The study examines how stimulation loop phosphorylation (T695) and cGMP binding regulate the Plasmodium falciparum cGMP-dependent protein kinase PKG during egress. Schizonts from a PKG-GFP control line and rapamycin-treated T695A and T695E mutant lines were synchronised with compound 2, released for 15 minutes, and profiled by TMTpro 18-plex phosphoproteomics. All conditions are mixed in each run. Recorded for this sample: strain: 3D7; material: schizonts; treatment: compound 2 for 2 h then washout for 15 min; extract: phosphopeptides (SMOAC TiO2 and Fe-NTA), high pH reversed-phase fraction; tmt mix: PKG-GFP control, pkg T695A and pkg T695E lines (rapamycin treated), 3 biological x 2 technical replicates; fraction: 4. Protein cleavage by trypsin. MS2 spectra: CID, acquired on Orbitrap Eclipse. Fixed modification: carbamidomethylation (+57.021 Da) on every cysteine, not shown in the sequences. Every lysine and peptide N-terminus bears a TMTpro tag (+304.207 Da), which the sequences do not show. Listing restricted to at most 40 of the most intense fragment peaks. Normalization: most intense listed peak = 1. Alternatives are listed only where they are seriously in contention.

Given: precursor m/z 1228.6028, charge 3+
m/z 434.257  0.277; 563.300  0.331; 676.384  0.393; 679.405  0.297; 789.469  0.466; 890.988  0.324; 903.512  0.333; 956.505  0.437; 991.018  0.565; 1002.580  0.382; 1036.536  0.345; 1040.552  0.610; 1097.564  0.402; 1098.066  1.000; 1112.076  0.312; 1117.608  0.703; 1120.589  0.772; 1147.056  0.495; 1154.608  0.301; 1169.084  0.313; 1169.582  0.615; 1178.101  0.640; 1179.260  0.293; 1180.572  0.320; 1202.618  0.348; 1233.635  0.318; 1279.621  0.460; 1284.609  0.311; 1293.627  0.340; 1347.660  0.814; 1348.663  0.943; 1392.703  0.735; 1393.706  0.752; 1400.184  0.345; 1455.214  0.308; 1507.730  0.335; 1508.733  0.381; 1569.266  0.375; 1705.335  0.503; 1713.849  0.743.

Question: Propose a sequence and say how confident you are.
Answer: EELLNVDDDKMS[Phospho]VDINENNENNK, confident, 99%

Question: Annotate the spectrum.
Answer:
679.405 → y3
1036.536 → y6
1279.621 → y8
1392.703 → y9
1507.730 → y10
1169.084 → y14++
434.257 → b1
563.300 → b2
676.384 → b3
789.469 → b4
903.512 → b5
1002.580 → b6
1117.608 → b7
1347.660 → b9
1097.564 → b14-H3PO4++
1098.066 → b14-H3PO4++ M+1
1169.582 → y14++ M+1
1348.663 → b9 M+1
1393.706 → y9 M+1
1508.733 → y10 M+1

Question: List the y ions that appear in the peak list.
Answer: y3, y6, y8, y9, y10 and y14.

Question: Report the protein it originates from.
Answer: WD repeat-containing protein, putative (PF3D7_1004200, Q8IJZ5), residues 104 to 126.

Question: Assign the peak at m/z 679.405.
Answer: It is y3 at m/z 679.405: the last 3 residues (NNK), charge 1+.

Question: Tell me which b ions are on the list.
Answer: b1, b2, b3, b4, b5, b6, b7 and b9.